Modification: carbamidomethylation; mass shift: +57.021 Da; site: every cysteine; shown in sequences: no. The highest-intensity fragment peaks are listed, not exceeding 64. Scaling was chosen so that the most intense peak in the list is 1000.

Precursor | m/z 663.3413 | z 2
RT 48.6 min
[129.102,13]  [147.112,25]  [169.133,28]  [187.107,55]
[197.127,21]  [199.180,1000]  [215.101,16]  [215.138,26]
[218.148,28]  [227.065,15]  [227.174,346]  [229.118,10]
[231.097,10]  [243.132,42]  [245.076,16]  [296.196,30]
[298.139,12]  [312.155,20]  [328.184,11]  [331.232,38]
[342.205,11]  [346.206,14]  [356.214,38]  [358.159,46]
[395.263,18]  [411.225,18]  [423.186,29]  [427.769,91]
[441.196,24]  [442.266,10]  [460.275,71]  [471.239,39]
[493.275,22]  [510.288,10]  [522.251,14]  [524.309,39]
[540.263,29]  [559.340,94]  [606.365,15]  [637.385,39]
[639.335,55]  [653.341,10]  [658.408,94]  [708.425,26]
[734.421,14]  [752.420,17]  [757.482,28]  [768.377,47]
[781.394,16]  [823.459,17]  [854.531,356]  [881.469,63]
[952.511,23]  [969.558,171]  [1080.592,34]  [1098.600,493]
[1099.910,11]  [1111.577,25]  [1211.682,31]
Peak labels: y1 +K (147.112), y3 +AQ (346.206), y4 +F (493.275), y5 +I (606.365), y6 +Q (734.421), y9 +TEF (1111.577), b2 +DV (215.101), y1-H2O (129.102), b3-H2O (298.139), a2 (187.107)
Suggested sequence: DVTEFQIFAQK
Est. probability: 90%
Other candidates: none
Precursor error: +1.3 ppm; Explained intensity: 5%; Backbone bonds with an ion: 6 of 10; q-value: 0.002; Protein: Uncharacterized protein (CELE_Y39B6A.10, Q9NET7); Protein positions: 143-153; Measured neutral mass: 1324.668 Da; Residues the ladder does not order: D1-V2, T3-F5, A9-Q10

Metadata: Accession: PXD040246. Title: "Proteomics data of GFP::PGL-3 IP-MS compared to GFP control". Sampled organism(s): Caenorhabditis elegans. The protein sample was treated with trypsin for digestion. The mass spectrometer used was Orbitrap Exploris 480, with HCD as the fragmentation method.